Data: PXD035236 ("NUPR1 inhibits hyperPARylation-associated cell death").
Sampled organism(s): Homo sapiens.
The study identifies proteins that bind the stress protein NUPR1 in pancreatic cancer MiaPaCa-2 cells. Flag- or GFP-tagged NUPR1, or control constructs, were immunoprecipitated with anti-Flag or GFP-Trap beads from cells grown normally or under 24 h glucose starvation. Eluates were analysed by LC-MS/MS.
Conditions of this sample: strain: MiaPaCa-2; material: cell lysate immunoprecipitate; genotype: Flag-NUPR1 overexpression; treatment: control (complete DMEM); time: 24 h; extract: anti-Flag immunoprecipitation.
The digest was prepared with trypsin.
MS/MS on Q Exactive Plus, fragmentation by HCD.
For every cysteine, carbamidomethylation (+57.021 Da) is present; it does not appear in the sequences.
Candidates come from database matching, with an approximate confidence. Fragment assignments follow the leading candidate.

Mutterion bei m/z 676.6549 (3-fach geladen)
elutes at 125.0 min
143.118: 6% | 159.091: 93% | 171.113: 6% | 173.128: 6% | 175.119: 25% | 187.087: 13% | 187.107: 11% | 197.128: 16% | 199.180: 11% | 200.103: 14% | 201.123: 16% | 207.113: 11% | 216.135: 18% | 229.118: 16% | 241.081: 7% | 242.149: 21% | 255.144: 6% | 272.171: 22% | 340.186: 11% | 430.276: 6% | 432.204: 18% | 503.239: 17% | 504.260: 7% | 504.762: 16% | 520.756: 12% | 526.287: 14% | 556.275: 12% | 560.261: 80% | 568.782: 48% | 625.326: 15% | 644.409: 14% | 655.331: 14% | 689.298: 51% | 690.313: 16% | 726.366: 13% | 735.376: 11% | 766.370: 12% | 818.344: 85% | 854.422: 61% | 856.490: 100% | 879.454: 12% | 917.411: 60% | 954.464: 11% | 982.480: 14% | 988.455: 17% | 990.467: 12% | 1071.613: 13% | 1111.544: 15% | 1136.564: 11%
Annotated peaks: y(1) = 175.119, y(2) = 272.171, y(3) = 432.204, y(4) = 503.239, y(5) = 560.261, y(6) = 689.298, y(7) = 818.344, y(8) = 917.411, y(9) = 988.455, b(5) = 526.287, b(6) = 655.331, b(7) = 726.366, b(8) = 854.422, b(10) = 1111.544, y(2)-NH3 = 255.144, internal AV-CO = 143.118, internal AV = 171.113, internal AQ = 200.103, internal EV-CO = 201.123, internal EV = 229.118, internal PLE = 340.186, immonium W = 159.091
Match: SPLEVEAQWAVEEGACPR (confidence 0.98)
Modifications: only the fixed ones; Chemical formula: C87H134N24O30S; Intensity explained: 59%; Bond coverage: 13 of 17; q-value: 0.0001; Neutral mass: 2026.943 Da; Order not fixed by the main ion series: S1-V5
Looks chimeric with: KLHEEEIQELQAQIQEQHVQIDVDVSKPDLTAALR (6+, m/z 676.03): y(4) = 430.276, y(6) = 644.409, b(6) = 766.370, y(8) = 856.490, b(7) = 879.454, y(10) = 1071.613, b(9) = 1136.564